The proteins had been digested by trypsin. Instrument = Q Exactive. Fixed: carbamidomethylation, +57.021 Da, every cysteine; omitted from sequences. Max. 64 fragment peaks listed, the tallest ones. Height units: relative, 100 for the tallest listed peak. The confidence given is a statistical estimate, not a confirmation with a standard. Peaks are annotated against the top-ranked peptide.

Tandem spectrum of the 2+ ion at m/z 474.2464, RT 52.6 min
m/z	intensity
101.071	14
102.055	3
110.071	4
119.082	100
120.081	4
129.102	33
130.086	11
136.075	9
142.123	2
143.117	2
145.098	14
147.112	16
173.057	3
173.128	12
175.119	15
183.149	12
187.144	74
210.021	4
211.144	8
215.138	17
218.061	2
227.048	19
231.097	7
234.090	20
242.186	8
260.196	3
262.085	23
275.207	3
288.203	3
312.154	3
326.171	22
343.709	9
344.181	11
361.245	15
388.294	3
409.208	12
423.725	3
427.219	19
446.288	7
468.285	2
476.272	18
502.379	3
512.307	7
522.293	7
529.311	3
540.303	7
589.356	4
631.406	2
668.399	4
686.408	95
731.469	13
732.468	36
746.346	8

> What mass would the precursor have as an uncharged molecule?
946.478 Da, from (m/z − 1.00728) × 2.

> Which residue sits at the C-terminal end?
That is lysine (K).

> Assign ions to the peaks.
147.112 (y(1)); 260.196 (y(2)); 361.245 (y(3)); 476.272 (y(4)); 589.356 (y(5)); 686.408 (y(6)); 343.709 (y(6) 2+); 423.725 (y(7) 2+); 262.085 (b(2)); 129.102 (y(1)-H2O); 130.086 (y(1)-NH3); 242.186 (y(2)-H2O); 668.399 (y(6)-H2O); 234.090 (a(2)); 326.171 (int. PID); 427.219 (int. PIDT); 540.303 (int. PIDTL)

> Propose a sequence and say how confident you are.
TCPIDTLK (confidence 99%)

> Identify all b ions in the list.
b2.

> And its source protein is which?
Proline-rich protein (SHCRBa_201_A23_R_100, A0A059Q1J7, Saccharum hybrid), residues 257 to 264.